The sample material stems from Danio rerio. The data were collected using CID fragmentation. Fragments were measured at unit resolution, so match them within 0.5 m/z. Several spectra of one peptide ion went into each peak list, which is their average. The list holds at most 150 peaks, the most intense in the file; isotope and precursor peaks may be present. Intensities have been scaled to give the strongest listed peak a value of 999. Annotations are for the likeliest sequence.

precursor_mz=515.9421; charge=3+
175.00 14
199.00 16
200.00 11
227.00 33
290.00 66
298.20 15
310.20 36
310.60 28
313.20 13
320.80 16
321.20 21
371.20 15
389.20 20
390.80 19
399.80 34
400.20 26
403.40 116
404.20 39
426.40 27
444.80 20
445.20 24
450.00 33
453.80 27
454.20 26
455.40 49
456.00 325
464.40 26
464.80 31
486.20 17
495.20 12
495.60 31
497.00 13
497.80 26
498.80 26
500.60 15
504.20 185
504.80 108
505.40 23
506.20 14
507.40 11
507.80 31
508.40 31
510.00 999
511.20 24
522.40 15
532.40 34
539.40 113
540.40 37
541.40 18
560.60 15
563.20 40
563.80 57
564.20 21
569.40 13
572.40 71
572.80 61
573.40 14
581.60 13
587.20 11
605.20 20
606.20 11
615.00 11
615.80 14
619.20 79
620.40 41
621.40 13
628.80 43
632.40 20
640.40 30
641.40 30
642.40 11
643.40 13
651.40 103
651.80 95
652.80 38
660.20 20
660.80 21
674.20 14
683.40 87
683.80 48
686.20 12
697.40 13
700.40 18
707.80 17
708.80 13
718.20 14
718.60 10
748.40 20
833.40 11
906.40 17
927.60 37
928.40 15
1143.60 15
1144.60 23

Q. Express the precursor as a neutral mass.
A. Take the m/z, subtract 1.00728, multiply what remains by 3, and you get 1544.804 Da.

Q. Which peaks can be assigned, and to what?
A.
* 510.00 = precursor-H2O^3+
* 504.20 = y9^2+
* 403.40 = y3
* 539.40 = b5
* 651.40 = y12-H2O^2+
* 619.20 = y5
* 572.40 = b11^2+
* 404.20 = y3 isotope
* 927.60 = b9
* 540.40 = b5 isotope
* 399.80 = b8^2+
* 532.40 = y4
* 507.80 = b10^2+
* 640.40 = b6
* 453.80 = y8^2+
* 426.40 = b4
* 464.40 = b9^2+
* 928.40 = b9 isotope

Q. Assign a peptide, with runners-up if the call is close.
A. ILAQITGTESELDR - firm

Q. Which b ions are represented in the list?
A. b4, b5, b6, b8, b9, b10 and b11.

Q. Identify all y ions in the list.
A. y3, y4, y5, y8 and y9.

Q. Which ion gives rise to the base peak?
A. The peak at m/z 510.00 belongs to precursor-H2O^3+, i.e. the whole peptide after loss of water.

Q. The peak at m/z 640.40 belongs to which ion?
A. m/z 640.40 is due to b6, that is, the first 6 residues (ILAQIT), charge 1+.